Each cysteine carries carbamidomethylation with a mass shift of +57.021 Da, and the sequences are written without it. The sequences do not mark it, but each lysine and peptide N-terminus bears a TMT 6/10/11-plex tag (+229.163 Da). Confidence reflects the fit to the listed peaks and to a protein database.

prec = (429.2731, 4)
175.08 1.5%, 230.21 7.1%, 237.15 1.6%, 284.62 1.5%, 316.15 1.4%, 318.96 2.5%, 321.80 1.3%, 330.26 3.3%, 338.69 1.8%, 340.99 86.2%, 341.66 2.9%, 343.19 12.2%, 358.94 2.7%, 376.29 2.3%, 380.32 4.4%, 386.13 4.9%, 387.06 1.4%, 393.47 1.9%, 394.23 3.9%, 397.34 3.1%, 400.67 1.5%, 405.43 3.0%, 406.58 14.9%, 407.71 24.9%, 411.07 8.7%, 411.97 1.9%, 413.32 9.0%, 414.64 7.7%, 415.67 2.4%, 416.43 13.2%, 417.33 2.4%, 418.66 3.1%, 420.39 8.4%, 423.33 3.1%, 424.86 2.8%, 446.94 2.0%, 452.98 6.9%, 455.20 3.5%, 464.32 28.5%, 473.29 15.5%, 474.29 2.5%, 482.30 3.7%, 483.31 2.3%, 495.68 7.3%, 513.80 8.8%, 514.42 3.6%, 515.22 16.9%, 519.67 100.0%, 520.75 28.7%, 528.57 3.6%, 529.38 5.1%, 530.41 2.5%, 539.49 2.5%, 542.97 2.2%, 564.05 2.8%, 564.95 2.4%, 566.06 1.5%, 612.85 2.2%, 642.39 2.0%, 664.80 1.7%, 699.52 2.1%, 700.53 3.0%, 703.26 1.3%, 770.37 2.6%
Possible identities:
1. RLCQPKPK	0.99
Modified residues: only the fixed ones
Precursor mass error: -3.4 ppm
Matched intensity: 13%
Bonds covered: 5 of 7
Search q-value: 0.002
Neutral mass: 1713.063 Da
Fragment assignments: 376.29 y1, 386.13 b1, 387.06 b1+i, 394.23 b4^2, 464.32 y4^2, 473.29 y2, 474.29 y2+i, 482.30 b2-NH3, 528.57 y5^2

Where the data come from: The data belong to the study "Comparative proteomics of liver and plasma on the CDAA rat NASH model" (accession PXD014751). The sample material stems from Rattus norvegicus. The proteins were cleaved with trypsin. Instrument: Orbitrap Fusion Lumos (fragmentation by CID). Fragments were measured at unit resolution, so match them within 0.5 m/z.